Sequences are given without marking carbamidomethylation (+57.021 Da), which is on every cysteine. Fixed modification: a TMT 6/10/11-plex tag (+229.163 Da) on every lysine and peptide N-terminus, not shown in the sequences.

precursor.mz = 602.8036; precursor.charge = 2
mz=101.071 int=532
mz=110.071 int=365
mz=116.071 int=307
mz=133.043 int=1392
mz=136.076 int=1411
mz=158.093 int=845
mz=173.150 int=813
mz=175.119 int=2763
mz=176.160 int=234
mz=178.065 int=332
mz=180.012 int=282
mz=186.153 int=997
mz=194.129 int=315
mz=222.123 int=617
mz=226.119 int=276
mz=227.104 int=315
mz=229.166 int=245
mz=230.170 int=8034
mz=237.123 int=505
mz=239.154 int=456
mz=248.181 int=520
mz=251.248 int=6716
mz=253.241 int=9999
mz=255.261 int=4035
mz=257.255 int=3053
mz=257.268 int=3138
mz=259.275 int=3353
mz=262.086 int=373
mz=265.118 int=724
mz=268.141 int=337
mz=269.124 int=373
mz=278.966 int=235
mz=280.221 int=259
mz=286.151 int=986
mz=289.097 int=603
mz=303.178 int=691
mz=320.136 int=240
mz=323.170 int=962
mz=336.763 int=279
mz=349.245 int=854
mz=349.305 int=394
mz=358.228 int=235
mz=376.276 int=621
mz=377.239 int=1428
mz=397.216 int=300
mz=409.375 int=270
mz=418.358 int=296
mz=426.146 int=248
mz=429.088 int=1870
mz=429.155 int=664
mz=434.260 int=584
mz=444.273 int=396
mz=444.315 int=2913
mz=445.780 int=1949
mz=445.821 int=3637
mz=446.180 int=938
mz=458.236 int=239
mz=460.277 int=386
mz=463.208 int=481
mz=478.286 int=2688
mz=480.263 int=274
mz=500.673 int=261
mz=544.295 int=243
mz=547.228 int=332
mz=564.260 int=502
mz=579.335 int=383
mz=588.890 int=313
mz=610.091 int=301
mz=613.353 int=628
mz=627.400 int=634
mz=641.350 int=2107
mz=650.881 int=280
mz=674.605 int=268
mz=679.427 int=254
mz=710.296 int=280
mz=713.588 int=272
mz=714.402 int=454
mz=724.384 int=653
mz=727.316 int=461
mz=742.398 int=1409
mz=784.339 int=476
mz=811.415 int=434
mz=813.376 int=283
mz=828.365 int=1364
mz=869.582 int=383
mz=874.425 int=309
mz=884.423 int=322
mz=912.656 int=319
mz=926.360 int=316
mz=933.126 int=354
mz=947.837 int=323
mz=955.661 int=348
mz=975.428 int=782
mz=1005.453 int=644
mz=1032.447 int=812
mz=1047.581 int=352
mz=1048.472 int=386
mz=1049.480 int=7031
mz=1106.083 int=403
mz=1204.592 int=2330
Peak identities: 230.170 -> tag ion, 175.119 -> y1, 478.286 -> b2, 1204.592 -> precursor, 641.350 -> b3, 377.239 -> b1, 136.076 -> Imm-Y, 742.398 -> b4, 133.043 -> Imm-C(cam), 828.365 -> y6, 286.151 -> y2-NH3, 446.180 -> y3-NH3, 349.245 -> a1, 158.093 -> y1-NH3, 303.178 -> y2, 724.384 -> b4-H2O, 613.353 -> a3, 101.071 -> Imm-Q, 564.260 -> y4, 463.208 -> y3, 727.316 -> y5, 714.402 -> a4, 460.277 -> b2-H2O, 547.228 -> y4-NH3, 884.423 -> b5-H2O, 710.296 -> y5-NH3
Candidate sequences:
1. FTYTCQR (confidence 0.99)
Calculated monoisotopic mass: 1203.5909 Da
Precursor mass error: +1.4 ppm
Bond coverage: 6 of 6
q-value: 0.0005
Organism: Cyprinodon variegatus
Stretches of unproven order: none

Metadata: Origin (species): Cyprinodon variegatus. Sample conditions: run type: fraction series; material: liver; sex: male; TMT mix: 5 ethinyl estradiol 100 ng/L pools and 5 solvent control (DMSO) pools; time: 7 days exposure. The peptides result from digestion with trypsin. The instrument used was LTQ Orbitrap Elite.